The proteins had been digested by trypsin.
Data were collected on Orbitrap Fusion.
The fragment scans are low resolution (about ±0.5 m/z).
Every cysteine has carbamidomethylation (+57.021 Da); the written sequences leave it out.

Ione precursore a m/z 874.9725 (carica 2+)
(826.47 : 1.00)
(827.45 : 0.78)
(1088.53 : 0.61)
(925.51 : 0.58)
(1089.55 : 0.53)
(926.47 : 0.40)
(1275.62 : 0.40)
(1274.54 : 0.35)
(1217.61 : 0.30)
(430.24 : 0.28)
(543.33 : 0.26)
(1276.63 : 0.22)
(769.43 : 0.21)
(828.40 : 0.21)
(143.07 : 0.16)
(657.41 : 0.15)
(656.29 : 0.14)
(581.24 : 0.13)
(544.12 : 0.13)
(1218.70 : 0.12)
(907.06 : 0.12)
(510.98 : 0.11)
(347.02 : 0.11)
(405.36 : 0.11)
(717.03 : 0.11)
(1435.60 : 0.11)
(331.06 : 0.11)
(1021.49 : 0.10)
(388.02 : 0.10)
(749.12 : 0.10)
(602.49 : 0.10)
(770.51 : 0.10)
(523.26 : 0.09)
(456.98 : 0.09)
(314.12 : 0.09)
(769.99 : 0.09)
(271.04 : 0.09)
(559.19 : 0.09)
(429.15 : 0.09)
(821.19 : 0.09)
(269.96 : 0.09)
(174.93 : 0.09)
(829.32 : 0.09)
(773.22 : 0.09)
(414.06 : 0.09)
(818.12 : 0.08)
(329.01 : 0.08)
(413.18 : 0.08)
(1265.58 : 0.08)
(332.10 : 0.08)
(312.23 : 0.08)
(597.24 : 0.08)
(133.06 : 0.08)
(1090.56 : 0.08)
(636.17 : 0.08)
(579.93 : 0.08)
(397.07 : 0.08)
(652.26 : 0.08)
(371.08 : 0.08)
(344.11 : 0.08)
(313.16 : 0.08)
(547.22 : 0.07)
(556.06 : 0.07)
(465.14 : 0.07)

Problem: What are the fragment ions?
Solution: 143.07 a(2) | 174.93 y(1) | 413.18 y(4)-17 | 414.06 y(8)(2+) | 430.24 y(4) | 456.98 b(5)-18 | 543.33 y(5) | 656.29 y(6) | 769.43 y(7) | 826.47 y(8) | 925.51 y(9) | 926.47 y(9) isotope | 1088.53 y(10) | 1089.55 y(10) isotope | 1217.61 y(11) | 1218.70 y(11) isotope | 1274.54 y(12)

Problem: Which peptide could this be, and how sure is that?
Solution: GIGSCGEYVGLLLALAR
Probability: 0.99

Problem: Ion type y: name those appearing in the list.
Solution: y1, y4, y5, y6, y7, y8, y9, y10, y11 and y12.

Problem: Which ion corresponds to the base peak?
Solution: The identity of the m/z 826.47 peak is y(8): the last 8 residues (GLLLALAR), charge 1+.

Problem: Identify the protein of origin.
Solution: Transglutaminase-like (Tery_1534, Q115K9), residues 431 to 447.

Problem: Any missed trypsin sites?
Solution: No missed cleavages.